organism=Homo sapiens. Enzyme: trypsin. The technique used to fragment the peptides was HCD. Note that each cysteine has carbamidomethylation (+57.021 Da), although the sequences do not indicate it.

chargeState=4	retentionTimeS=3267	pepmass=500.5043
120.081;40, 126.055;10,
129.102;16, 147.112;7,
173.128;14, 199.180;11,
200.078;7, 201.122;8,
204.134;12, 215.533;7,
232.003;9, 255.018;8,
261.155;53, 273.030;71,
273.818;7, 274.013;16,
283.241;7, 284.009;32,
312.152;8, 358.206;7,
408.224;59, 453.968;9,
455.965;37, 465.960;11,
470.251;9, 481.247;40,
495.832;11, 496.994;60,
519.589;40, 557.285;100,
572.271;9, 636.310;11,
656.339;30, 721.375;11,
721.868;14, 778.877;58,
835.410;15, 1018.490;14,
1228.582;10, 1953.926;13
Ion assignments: y1 +K at 147.112; y2 +G at 204.134; y3 +G at 261.155; y4 +F at 408.224; y10++ at 572.271; y11++ +K at 636.310; y13++ +GL at 721.375; y13+++ at 481.247; y14++ +D at 778.877; y14+++ at 519.589; y15++ +L at 835.410; y15+++ at 557.285; y1-H2O at 129.102; b3-H2O at 312.152; b12-H2O++ at 656.339; b13-H2O++ at 721.868; int(SI-CO) at 173.128; int(SI) at 201.122; imm. F at 120.081
Peptide candidates:
  ESILDGLKRTTDMMFGGK (confidence 99%)
Mods: none
Molecular formula: C85H143N23O28S2
Theoretical neutral mass: 1997.9914 Da